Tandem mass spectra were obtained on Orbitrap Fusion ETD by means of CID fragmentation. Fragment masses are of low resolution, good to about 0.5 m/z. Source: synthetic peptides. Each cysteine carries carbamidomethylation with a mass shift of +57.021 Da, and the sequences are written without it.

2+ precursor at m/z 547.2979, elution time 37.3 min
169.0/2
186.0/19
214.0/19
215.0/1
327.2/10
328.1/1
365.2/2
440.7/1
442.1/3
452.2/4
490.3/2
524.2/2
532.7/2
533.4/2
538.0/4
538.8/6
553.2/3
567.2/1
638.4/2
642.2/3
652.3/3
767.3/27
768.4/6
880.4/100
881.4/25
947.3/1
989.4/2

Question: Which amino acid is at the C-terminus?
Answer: Lysine (K).

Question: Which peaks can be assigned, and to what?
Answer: {"365.2": "y3 +FAK", "452.2": "y4 +S", "553.2": "y5 +T", "652.3": "y6 +V", "767.3": "y7 +D", "880.4": "y8 +I", "214.0": "b2 +NV", "327.2": "b3 +I", "442.1": "b4 +D", "642.2": "b6 +VT", "947.3": "b9 +SFA", "524.2": "b5-NH3", "186.0": "a2", "768.4": "y7 13C", "881.4": "y8 13C"}

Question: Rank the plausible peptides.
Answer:
1. NVIDVTSFAK (firm)

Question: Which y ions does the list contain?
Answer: y3, y4, y5, y6, y7 and y8.